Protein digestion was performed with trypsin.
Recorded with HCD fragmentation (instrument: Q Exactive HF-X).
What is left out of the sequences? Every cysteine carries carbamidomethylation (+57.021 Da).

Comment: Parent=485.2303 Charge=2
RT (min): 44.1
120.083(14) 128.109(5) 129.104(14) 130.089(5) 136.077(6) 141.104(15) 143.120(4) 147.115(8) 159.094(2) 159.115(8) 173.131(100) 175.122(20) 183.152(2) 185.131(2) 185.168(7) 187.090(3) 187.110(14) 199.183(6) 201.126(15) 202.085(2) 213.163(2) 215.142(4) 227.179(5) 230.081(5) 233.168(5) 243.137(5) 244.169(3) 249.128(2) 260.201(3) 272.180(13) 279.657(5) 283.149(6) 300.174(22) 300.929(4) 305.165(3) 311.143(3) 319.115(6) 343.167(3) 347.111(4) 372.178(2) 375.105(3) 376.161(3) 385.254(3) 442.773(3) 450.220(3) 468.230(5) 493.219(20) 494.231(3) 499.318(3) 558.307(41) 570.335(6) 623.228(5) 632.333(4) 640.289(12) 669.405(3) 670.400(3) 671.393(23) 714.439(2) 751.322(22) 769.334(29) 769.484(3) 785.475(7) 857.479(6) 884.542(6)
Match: TVDMYGQR, 35%
Measured neutral mass: 968.446 Da
Identified fragments: 175.122: y1 +R, 769.334: y6, 201.126: b2 +TV, 343.167: y3-NH3, 751.322: y6-H2O, 376.161: y6-H2O²⁺, 173.131: a2, 136.077: Imm-Y